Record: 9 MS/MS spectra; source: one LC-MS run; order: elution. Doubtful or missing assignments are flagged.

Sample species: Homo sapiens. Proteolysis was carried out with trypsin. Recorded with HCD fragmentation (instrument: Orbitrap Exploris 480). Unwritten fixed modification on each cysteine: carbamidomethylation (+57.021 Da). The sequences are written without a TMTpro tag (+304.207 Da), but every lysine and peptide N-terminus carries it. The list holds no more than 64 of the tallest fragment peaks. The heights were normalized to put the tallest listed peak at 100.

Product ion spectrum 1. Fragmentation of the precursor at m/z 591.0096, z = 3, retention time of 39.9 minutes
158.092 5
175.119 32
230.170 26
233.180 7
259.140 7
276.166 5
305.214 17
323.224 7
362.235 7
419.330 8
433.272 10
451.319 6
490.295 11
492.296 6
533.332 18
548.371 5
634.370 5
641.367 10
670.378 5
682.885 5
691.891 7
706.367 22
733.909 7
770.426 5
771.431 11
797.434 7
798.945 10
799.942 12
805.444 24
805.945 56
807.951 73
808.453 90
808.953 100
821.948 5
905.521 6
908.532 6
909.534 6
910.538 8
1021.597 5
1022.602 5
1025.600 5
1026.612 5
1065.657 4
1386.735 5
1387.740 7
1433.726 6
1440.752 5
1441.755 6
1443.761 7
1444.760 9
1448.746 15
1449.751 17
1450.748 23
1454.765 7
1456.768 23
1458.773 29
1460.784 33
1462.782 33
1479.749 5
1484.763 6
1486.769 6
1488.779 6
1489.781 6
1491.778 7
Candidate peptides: {"GAGTDE[Methyl]KTLTR": "85%"}
Calculated mass: 1770.0133 Da | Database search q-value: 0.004 | Protein's organism: Homo sapiens | Precursor neutral mass: 1770.007 Da
Identified fragments:
y1-NH3	158.09
y1	175.12
y2-NH3	259.14
y2	276.17
whole tag	305.21
b1	362.24
b2	433.27
b3	490.30
y6++	533.33
b7++	641.37
b8-H2O++	682.89
b8++	691.89
b5	706.37
y6	1065.66

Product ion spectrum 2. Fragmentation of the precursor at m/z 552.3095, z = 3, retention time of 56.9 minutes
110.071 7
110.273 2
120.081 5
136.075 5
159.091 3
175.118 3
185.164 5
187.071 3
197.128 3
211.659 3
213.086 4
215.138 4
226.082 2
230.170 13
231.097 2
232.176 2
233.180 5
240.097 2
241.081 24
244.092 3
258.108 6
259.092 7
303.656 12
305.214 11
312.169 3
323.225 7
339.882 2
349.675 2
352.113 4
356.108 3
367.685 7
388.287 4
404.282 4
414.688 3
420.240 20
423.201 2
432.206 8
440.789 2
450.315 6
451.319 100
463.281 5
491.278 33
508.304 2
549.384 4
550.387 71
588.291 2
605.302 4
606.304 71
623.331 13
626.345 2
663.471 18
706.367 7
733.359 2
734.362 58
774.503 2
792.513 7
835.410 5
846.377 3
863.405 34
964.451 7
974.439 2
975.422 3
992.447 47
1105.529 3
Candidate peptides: {"N[Deamidated]ADQEELVK": "99%"}
Calculated mass: 1653.9071 Da | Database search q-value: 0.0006 | Protein's organism: Homo sapiens | Precursor neutral mass: 1653.907 Da
Identified fragments:
int(AD)	187.07
int(EE-CO)	231.10
int(QE-H2O)	240.10
int(EE-H2O)	241.08
int(DQ)	244.09
int(QE)	258.11
int(EE)	259.09
whole tag	305.21
b1	420.24
y1	451.32
a2	463.28
b2	491.28
y2	550.39
b3-H2O	588.29
b3	606.30
y3	663.47
a4	706.37
b4	734.36
y4-H2O	774.50
y4	792.51
a5	835.41
b5-NH3	846.38
b5	863.41
a6	964.45
b6-H2O	974.44
b6-NH3	975.42
b6	992.45
b7	1105.53

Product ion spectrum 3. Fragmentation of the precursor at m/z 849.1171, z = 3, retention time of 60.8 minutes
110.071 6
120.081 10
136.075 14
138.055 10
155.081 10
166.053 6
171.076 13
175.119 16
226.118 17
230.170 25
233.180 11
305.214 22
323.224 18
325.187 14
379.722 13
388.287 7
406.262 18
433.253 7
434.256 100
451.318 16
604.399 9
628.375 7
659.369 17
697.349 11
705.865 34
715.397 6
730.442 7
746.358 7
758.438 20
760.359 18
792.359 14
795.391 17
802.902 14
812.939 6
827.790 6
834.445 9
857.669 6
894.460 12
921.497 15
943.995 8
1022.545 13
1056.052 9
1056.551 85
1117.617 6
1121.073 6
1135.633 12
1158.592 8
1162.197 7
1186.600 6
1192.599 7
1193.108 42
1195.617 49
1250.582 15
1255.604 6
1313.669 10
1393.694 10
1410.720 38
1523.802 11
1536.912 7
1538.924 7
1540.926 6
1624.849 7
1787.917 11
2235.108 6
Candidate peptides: {"EPQVYTLPPSREEM[Dioxidation]TK": "90%"}
Calculated mass: 2544.3391 Da | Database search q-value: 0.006 | Precursor neutral mass: 2544.329 Da
Identified fragments:
imm. Y	136.08
int(PQ)	226.12
whole tag	305.21
int(PQV)	325.19
a1	406.26
b1	434.26
y1	451.32
b3	659.37
y9-NH3++	697.35
y9++	705.87
y3	715.40
a4	730.44
b4	758.44
y12++	894.46
b5	921.50
y13++	944.00
b6	1022.55
y15++	1056.55
b7-H2O	1117.62
b7	1135.63
y8	1313.67
y9-NH3	1393.69
y9	1410.72
y10	1523.80
y11	1624.85
y12	1787.92

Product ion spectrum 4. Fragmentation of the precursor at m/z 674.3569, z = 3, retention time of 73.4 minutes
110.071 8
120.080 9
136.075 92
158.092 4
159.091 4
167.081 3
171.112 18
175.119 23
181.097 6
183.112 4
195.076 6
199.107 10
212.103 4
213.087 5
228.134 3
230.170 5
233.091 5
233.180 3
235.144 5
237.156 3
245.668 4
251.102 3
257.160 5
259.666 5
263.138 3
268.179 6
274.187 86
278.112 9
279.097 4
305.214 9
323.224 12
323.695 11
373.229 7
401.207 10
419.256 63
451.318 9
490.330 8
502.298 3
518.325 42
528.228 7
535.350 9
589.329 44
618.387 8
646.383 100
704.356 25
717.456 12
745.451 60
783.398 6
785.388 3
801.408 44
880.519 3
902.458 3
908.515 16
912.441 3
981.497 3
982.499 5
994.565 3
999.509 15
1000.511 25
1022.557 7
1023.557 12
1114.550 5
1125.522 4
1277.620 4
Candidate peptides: {"NVQVYNPTPN[Deamidated]SLDVR": "99%"}
Calculated mass: 2020.0550 Da | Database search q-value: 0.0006 | Protein's organism: Homo sapiens | Precursor neutral mass: 2020.049 Da
Identified fragments:
imm. Y	136.08
y1-NH3	158.09
int(PT-CO)	171.11
y1	175.12
int(PT-H2O)	181.10
int(PT)	199.11
int(NP)	212.10
int(PN[Deamidated])	213.09
int(VQ)	228.13
int(VY-CO)	235.14
y2-NH3	257.16
int(VY)	263.14
y2	274.19
int(YN)	278.11
whole tag	305.21
y7++	401.21
b1	419.26
a2	490.33
y4	502.30
b2	518.33
int(PN[Deamidated]SLD)	528.23
y5	589.33
a3	618.39
b3	646.38
y6	704.36
a4	717.46
b4	745.45
y7-H2O	783.40
y7	801.41
a5	880.52
y8	902.46
b5	908.52
y9-H2O	981.50
a6	994.57
y9	999.51
b6	1022.56

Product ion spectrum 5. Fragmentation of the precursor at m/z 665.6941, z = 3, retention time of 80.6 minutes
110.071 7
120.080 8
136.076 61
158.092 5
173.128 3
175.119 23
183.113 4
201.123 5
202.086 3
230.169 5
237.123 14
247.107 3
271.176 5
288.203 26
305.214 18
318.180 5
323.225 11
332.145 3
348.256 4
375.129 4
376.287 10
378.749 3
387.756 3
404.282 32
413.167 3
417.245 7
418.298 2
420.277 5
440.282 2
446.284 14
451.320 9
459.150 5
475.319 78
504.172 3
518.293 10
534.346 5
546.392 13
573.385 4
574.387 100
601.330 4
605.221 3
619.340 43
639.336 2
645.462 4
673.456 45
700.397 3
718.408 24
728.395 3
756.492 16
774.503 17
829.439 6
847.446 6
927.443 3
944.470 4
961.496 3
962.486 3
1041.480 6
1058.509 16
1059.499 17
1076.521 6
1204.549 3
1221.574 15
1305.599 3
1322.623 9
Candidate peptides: {"VAVVTYNN[Ammonia-loss]EVTTEIR": "50%", "VAVVTYN[Ammonia-loss]NEVTTEIR": "25%"}
The site of the modification is ambiguous.
Precursor neutral mass: 1994.060 Da
Identified fragments, taking the likeliest candidate:
imm. Y	136.08
y1-NH3	158.09
int(VT-CO)	173.13
y1	175.12
int(VT-H2O)	183.11
int(VT)	201.12
y2-NH3	271.18
y2	288.20
whole tag	305.21
int(TTE)	332.15
int(YNN[Ammonia-loss])	375.13
a1	376.29
b1	404.28
y3	417.25
b2	475.32
int(YNN[Ammonia-loss]E)	504.17
y4	518.29
a3	546.39
b3	574.39
y5-H2O	601.33
y5	619.34
a4	645.46
b4	673.46
y6-H2O	700.40
y6	718.41
b5-H2O	756.49
b5	774.50
y7-H2O	829.44
y7	847.45
y8-NH3	927.44
y8	944.47
y9-NH3	1041.48
y9	1058.51
y10-NH3	1204.55
y10	1221.57
y11-NH3	1305.60
y11	1322.62

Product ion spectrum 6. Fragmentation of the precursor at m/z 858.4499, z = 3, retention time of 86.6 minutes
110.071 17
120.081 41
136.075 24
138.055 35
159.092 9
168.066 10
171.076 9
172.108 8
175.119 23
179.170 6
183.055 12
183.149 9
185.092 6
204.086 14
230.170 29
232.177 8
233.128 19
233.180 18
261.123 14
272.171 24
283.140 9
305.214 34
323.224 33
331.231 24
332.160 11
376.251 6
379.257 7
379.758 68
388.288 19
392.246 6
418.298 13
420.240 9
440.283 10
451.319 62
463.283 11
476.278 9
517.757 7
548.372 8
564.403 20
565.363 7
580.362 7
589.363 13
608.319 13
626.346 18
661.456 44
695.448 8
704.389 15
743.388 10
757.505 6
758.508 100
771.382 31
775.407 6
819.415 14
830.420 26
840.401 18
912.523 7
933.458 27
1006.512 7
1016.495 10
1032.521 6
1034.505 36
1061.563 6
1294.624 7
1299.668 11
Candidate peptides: {"GNIDN[Deamidated]NTPYAN[Deamidated]SFTPPIK": "95%"}
Calculated mass: 2572.3306 Da | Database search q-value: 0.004 | Protein's organism: Homo sapiens | Precursor neutral mass: 2572.328 Da
Identified fragments:
imm. F	120.08
imm. Y	136.08
int(PY-CO)	233.13
int(PY)	261.12
whole tag	305.21
y3++	331.23
int(PYA)	332.16
y4++	379.76
y1	451.32
b2	476.28
y2	564.40
b3	589.36
y3	661.46
b4	704.39
y4	758.51
b5	819.42
b6	933.46
a7	1006.51
b7-H2O	1016.50
b7	1034.51
b9	1294.62

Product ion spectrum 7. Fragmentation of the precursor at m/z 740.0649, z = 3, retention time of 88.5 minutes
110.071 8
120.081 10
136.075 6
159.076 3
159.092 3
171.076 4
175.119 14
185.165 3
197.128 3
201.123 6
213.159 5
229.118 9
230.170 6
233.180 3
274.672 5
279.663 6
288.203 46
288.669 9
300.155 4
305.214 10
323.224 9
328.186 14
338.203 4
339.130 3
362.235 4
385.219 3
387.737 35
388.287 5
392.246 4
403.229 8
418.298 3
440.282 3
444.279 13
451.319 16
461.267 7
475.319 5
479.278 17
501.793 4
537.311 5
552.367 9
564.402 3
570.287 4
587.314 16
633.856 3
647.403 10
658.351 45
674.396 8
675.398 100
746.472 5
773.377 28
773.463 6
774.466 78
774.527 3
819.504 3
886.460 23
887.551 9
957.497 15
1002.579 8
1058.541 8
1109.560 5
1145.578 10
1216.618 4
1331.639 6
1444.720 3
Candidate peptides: {"SSPVVIDASTAIDAPSN[Deamidated]LR": "99%"}
Calculated mass: 2217.1813 Da | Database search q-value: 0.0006 | Protein's organism: Homo sapiens | Precursor neutral mass: 2217.173 Da
Identified fragments:
int(AS)	159.08
y1	175.12
int(VI-CO)	185.17
int(PV)	197.13
int(ID-CO)	201.12
int(VI)	213.16
int(ID)	229.12
y2	288.20
int(IDA)	300.16
whole tag	305.21
int(VID)	328.19
y3-H2O	385.22
b1	392.25
y3	403.23
b2-H2O	461.27
b2	479.28
y5-NH3	570.29
y5	587.31
a4	647.40
y6	658.35
b4	675.40
a5	746.47
y7	773.38
b5	774.47
y8	886.46
b6	887.55
y9	957.50
b7	1002.58
y10	1058.54
y11	1145.58
y12	1216.62
y13	1331.64
y14	1444.72

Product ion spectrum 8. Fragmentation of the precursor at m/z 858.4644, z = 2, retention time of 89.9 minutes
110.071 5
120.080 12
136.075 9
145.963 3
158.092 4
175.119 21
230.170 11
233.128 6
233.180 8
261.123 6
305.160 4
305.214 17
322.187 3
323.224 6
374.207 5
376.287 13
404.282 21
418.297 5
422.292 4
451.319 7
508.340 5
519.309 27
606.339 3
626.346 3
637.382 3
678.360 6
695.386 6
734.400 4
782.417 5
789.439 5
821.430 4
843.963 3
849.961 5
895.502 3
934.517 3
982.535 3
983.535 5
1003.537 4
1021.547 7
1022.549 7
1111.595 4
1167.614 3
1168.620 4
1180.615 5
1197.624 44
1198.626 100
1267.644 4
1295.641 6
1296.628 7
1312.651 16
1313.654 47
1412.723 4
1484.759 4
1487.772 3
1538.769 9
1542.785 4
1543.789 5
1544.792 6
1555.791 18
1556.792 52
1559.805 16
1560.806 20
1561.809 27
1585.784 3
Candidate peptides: {"VN[Deamidated]SQSLSPYLFR": "99%"}
Calculated mass: 1714.9215 Da | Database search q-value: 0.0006 | Protein's organism: Homo sapiens | Precursor neutral mass: 1714.914 Da
Identified fragments:
imm. F	120.08
imm. Y	136.08
y1-NH3	158.09
y1	175.12
y2-NH3	305.16
whole tag	305.21
y2	322.19
int(PYL)	374.21
a1	376.29
b1	404.28
b2	519.31
b3	606.34
y5-NH3	678.36
y5	695.39
b4	734.40
y6	782.42
b5	821.43
prec-NH3++	849.96
y7	895.50
b6	934.52
y8	982.54
b7-H2O	1003.54
b7	1021.55
b7 M+1	1022.55
y10	1197.62
y11	1312.65

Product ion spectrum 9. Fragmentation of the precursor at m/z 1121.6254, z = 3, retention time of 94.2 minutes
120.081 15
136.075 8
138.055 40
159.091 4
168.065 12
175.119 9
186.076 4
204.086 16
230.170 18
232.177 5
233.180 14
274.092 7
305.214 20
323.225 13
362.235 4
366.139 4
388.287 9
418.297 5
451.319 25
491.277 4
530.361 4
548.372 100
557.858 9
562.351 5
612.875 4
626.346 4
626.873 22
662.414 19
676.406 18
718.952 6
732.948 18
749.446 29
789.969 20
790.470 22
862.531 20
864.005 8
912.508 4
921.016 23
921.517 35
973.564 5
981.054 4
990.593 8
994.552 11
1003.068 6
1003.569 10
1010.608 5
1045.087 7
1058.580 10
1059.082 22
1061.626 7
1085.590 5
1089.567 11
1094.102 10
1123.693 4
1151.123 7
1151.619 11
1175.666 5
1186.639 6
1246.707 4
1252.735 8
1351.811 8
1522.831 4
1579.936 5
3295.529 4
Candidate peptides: {"GESKLEVLNFDFQANAQLSNPK selected as M+1": "99%"}
Calculated mass: 3360.8499 Da | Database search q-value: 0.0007 | Protein's organism: Homo sapiens | Precursor neutral mass: 3361.854 Da (M+1 peak)
Identified fragments:
imm. F	120.08
whole tag	305.21
b1	362.24
y1	451.32
b2	491.28
y2-H2O	530.36
y2	548.37
b5++	562.35
b6++	626.87
y3	662.41
b7++	676.41
b8++	732.95
y4	749.45
b9++	789.97
b9++ M+1	790.47
y5	862.53
b11-NH3++	912.51
b11++	921.02
b11++ M+1	921.52
y6-NH3	973.56
y6	990.59
b12++	994.55
b4	1010.61
b13++	1058.58
b13++ M+1	1059.08
y7	1061.63
b14-NH3++	1085.59
b14++	1094.10
b5	1123.69
b15++	1151.12
b15++ M+1	1151.62
y8	1175.67
b16++	1186.64
y9	1246.71
b6	1252.74
b7	1351.81